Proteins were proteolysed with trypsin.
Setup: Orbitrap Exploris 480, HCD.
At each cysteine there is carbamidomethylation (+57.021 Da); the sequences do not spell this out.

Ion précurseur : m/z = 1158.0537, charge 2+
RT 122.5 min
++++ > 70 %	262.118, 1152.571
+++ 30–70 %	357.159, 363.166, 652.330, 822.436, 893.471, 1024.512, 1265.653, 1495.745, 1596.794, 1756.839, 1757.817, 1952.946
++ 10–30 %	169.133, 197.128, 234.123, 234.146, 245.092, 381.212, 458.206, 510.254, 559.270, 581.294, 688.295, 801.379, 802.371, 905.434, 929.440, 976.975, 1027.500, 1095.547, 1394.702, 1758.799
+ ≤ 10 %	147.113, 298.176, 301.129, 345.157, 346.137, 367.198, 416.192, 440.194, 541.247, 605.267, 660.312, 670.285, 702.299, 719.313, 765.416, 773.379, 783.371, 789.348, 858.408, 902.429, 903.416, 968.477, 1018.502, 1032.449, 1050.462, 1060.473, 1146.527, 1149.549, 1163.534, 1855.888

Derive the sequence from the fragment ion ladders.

Precursor neutral mass is 2314.093 Da (m/z 1158.0537, charge state 2+).

Reading the y ions from the C-terminus, with water plus a proton (19.018) as the start:
y1 147.113: +128.095 = K
y2 234.146: +87.033 = S
y3 381.212: +147.066 = F
y4 510.254: +129.042 = E
y5 581.294: +71.040 = A
y6 652.330: +71.036 = A
y7 765.416: +113.086 = L/I
y8 822.436: +57.020 = G
y9 893.471: +71.035 = A
y10 1024.512: +131.041 = M
y11 1095.547: +71.035 = A
y12 1152.571: +57.024 = G
y13 1265.653: +113.082 = L/I
y14 1394.702: +129.049 = E
y15 1495.745: +101.043 = T
y16 1596.794: +101.049 = T
y17 1756.839: +160.045 = C(+57.02)
y18 1855.888: +99.049 = V
y19 1952.946: +97.058 = P
Difference between MH+ and the last y ion: 362.15 = an unread stretch

The b ions, taken from the N-terminus, build up from a proton (1.007):
b2 262.118: +261.111 = a gap consistent with F + N
b3 363.166: +101.048 = T
b ion 719.313: +356.147 = an unread stretch
b ion 1050.462: +331.149 = an unread stretch
b ion 1163.534: +113.072 = L/I

Together the steps give <261.111>TPVCTTELGAMAGLAAEFSK, with each open stretch written as its mass. Any L could be I.

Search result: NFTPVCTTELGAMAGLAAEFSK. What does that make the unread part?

Gap 261.111 -> NF (261.111)
Peptide mass: 2314.097 Da (calculated).

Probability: 99%
Matched peaks:
y12 1152.571
b2 262.118
b3 363.166
y13 1265.653
y19 1952.946
y8 822.436
y17 1756.839
y10 1024.512
y9 893.471
y6 652.330
int. PVC 357.159
y16 1596.794
y15 1495.745
y19++ 976.975
y5 581.294
y14 1394.702
y3 381.212
y11 1095.547
int. PVCTTE 688.295
a2 234.123
y4 510.254
int. PV-CO 169.133
int. TPVC 458.206
y20++ 1027.500
y2 234.146
b2-NH3 245.092
int. PV 197.128
b3-NH3 346.137
y7 765.416
int. TPV 298.176
b3-H2O 345.157
y1 147.113
b10 1163.534
b9 1050.462
b9-H2O 1032.449
b6 719.313
y20-H2O++ 1018.502
y18 1855.888
precursor-NH3++ 1149.549